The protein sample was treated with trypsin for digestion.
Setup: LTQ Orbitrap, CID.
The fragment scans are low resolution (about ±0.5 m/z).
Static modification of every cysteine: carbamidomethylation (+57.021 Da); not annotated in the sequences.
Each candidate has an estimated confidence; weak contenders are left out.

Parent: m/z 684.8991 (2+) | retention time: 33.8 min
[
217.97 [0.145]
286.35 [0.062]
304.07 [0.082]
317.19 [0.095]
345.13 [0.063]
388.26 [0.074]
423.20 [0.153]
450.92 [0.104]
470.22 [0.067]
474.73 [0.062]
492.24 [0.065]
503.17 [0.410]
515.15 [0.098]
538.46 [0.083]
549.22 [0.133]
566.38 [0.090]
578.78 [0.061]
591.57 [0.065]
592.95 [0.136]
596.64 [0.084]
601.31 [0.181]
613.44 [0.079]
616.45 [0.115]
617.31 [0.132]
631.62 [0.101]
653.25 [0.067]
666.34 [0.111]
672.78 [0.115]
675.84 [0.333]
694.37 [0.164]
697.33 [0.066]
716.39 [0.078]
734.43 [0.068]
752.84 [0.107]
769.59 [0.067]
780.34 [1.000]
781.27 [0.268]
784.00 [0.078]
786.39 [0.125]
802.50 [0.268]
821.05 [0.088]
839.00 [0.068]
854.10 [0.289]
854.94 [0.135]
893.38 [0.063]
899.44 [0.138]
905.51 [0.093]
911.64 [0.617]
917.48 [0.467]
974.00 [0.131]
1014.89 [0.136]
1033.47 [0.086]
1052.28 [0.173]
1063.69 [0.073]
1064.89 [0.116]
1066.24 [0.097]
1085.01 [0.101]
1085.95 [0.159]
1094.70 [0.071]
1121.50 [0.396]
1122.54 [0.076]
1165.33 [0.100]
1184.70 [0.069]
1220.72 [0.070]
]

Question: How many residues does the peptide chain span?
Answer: 15 residues long.

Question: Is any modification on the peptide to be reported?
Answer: Nope.

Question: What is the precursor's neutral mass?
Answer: Multiplying (m/z − 1.00728) by 2 gives a neutral mass of 1367.784 Da.

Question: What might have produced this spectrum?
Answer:
1. LAVADINAAGGVLGK	confident

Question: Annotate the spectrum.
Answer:
ion	m/z
y3	317.19
y7	601.31
y9	786.39
y10	899.44
y13	1184.70
y13^2	592.95
b5	470.22
b7	697.33
precursor-H2O^2	675.84

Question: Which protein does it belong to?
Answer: Leucine-, isoleucine-, valine-, threonine-, and alanine-binding protein (braC_2, A0A136WD28, Anaerotignum neopropionicum), residues 68 to 82.

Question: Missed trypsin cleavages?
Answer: No missed sites.

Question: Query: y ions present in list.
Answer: y3, y7, y9, y10 and y13.